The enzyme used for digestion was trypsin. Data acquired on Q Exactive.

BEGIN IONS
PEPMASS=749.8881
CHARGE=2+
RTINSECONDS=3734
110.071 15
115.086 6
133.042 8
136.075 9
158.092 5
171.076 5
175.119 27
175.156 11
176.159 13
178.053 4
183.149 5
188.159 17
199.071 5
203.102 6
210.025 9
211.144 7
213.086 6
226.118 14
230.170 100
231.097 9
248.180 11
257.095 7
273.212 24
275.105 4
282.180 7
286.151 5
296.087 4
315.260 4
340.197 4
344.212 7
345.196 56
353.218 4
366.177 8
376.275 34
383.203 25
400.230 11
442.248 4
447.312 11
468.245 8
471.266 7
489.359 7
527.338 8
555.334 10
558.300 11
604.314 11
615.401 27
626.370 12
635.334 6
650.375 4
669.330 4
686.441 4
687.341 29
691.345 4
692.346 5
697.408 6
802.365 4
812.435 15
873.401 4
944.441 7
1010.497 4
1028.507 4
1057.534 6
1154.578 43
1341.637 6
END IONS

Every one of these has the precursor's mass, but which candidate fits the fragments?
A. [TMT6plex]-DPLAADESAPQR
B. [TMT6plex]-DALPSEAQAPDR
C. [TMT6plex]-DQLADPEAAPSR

It is A, [TMT6plex]-DPLAADESAPQR.

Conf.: 99%
Peak identities:
y1-NH3 158.092
y1 175.119
cleaved tag 230.170
int. PLA 282.180
y2-NH3 286.151
b1 345.196
int. PLAA 353.218
y3-NH3 383.203
y3 400.230
b2 442.248
int. PLAAD 468.245
y4 471.266
a3 527.338
b3 555.334
y5 558.300
b4 626.370
y6-H2O 669.330
y6 687.341
b5 697.408
y7 802.365
b6 812.435
y8 873.401
y9 944.441
b8-H2O 1010.497
b8 1028.507
y10 1057.534
y11 1154.578